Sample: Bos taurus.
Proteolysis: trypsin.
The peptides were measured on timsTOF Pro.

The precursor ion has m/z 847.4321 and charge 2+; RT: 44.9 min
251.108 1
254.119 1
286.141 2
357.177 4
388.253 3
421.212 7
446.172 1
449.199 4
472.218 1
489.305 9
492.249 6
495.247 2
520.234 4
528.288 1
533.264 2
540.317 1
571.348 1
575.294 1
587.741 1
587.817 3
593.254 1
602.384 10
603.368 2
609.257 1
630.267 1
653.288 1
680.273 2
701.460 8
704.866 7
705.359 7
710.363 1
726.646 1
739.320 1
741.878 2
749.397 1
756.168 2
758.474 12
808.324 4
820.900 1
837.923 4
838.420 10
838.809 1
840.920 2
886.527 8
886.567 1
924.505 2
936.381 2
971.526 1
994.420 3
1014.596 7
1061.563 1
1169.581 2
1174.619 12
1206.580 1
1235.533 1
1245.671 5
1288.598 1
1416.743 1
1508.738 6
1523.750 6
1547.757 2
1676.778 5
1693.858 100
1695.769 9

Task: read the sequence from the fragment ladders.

Precursor m/z 847.4321 at 2+ works out to 1692.850 Da neutral mass.

The y series goes from the C-terminus, and its starting value is water plus a proton (19.018):
y(n) 388.253: +369.235 = an unassigned stretch
y(n) 489.305: +101.052 = T
y(n) 602.384: +113.079 = L/I
y(n) 701.460: +99.076 = V
y(n) 758.474: +57.014 = G
y(n) 886.527: +128.053 = Q
y(n) 1014.596: +128.069 = Q
y(n) 1174.619: +160.023 = C(+57.02)
y(n) 1245.671: +71.052 = A
y(n) 1523.750: +278.079 = a gap that may be D + Y, or M + M(+15.99) (this step gives no order)
Between the last y ion and the whole peptide (MH+): 170.11 = a gap that may be A + V, or G + L/I (this step gives no order)

From the N-terminus, the b series, with one proton (1.007) as its origin:
b(n) 286.141: +285.134 = a gap that may be E + R, or V + W (this step gives no order)
b(n) 449.199: +163.058 = Y
b(n) 520.234: +71.035 = A
b(n) 680.273: +160.039 = C(+57.02)
b(n) 808.324: +128.051 = Q
b(n) 936.381: +128.057 = Q
b(n) 1547.757: +611.376 = an unassigned stretch
Remaining mass between the last b ion and MH+ - H2O: 128.09 = K

From b 286.141, y 1523.750 and the neutral mass: 115.03 = D
From b 1547.757, y 388.253 and the neutral mass: 241.15 = a gap that may be L/I + Q (this step gives no order)

Partial sequence: <gap 170.11>DYAC[Carbamidomethyl]QQGVLT<gap 241.15>K. Mass does not tell L from I, so L stands for either.

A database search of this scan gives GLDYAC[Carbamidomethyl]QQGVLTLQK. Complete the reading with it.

Gap 170.11 -> GL (170.106)
Gap 241.15 -> LQ (241.143)
Total: 1692.851 Da calculated, 1692.850 Da from the precursor.

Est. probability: 0.99
Explained peaks: 388.253 [y(3)]; 489.305 [y(4)]; 602.384 [y(5)]; 701.460 [y(6)]; 758.474 [y(7)]; 886.527 [y(8)]; 1014.596 [y(9)]; 1174.619 [y(10)]; 587.817 [y(10)++]; 1245.671 [y(11)]; 704.866 [y(12)++]; 1523.750 [y(13)]; 286.141 [b(3)]; 449.199 [b(4)]; 520.234 [b(5)]; 680.273 [b(6)]; 808.324 [b(7)]; 936.381 [b(8)]; 1547.757 [b(14)]; 1288.598 [b(12)-H2O]; 838.420 [precursor-H2O++]; 1693.858 [precursor]